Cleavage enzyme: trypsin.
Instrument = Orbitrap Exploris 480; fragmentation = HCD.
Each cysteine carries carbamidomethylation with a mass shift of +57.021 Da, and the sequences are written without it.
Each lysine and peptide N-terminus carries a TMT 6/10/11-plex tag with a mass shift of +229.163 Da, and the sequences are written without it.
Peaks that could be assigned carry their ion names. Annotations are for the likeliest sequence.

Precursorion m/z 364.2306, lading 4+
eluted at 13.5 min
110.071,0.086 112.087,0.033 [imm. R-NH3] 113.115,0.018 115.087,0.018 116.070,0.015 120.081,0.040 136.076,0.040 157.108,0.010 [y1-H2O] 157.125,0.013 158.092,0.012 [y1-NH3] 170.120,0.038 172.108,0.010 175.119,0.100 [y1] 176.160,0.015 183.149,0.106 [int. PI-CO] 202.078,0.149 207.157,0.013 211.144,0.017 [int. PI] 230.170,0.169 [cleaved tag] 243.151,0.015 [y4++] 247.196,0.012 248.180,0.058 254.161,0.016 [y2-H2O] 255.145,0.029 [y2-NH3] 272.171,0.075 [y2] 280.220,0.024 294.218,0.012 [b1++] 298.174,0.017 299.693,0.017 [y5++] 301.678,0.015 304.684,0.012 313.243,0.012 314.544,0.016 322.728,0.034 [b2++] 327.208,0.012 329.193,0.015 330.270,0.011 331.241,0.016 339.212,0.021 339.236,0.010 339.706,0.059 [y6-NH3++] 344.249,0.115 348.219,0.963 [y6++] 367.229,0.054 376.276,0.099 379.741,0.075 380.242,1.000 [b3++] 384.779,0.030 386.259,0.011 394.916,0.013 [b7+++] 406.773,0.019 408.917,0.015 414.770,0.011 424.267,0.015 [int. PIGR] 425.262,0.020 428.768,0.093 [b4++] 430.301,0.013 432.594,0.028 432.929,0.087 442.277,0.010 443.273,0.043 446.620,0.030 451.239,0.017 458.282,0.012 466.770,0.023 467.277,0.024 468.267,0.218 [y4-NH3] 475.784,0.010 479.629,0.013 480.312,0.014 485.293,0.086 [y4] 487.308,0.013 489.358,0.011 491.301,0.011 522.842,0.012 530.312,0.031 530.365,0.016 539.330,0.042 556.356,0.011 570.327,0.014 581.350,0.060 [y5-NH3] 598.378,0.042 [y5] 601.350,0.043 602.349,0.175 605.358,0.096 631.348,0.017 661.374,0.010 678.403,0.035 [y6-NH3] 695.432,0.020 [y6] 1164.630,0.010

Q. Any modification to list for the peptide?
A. No, none.

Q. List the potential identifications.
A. KGDPIGRPR
Confidence: 99%
Other possibilities: none found

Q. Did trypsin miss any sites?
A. The enzyme failed to cut after K1, giving a count of 1.

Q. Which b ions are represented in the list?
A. b1, b2, b3, b4 and b7.

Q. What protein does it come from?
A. Citrate synthase (EG352_17360, A0A1Z3W7E1, Chryseobacterium indologenes), residues 403 to 411; the same sequence is also encoded elsewhere (other genes: 4).